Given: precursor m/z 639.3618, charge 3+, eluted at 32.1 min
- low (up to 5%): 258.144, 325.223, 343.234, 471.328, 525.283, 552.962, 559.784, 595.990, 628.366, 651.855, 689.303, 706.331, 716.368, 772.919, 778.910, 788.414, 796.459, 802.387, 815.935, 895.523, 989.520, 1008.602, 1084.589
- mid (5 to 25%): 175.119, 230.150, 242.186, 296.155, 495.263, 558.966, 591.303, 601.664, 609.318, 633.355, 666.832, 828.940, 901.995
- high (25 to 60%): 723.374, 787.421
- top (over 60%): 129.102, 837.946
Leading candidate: LKTKLDVEGILDEMRR
Probability correct: 99%
PTMs: none
Elemental formula: C82H146N24O26S
Theoretical neutral mass: 1915.0561 Da
Precursor mass error: +3.9 ppm
Explained intensity: 76%
Source protein: Small ribosomal subunit protein bS21 (rpsU, B2UNE2)
Protein positions: 19-34
Neutral mass: 1915.064 Da
Residues whose order the peaks leave open: G9-L11, E13-R15
Annotation: [(837.95, "y14^2"), (723.37, "y12^2"), (787.42, "y13^2"), (601.66, "y15^3"), (609.32, "y10^2"), (666.83, "y11^2"), (828.94, "y14-H2O^2"), (242.19, "b2"), (633.36, "p-H2O^3"), (495.26, "y8^2"), (558.97, "y14^3"), (230.15, "internal KT"), (296.16, "y4^2"), (591.30, "y4"), (175.12, "y1"), (902.00, "y15^2"), (343.23, "b3"), (525.28, "y13^3"), (802.39, "y6-NH3"), (989.52, "y8"), (689.30, "y5-NH3"), (325.22, "b3-H2O"), (471.33, "b4"), (559.78, "y9^2"), (778.91, "y13-NH3^2"), (706.33, "y5")]

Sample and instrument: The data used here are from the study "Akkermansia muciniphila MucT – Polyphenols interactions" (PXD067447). organism=Akkermansia muciniphila ATCC BAA-835. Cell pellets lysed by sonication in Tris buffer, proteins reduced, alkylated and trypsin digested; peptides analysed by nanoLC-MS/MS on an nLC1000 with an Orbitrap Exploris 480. Proteins were proteolysed with trypsin. Peptides were fragmented with HCD and the spectra were recorded on Orbitrap Exploris 480.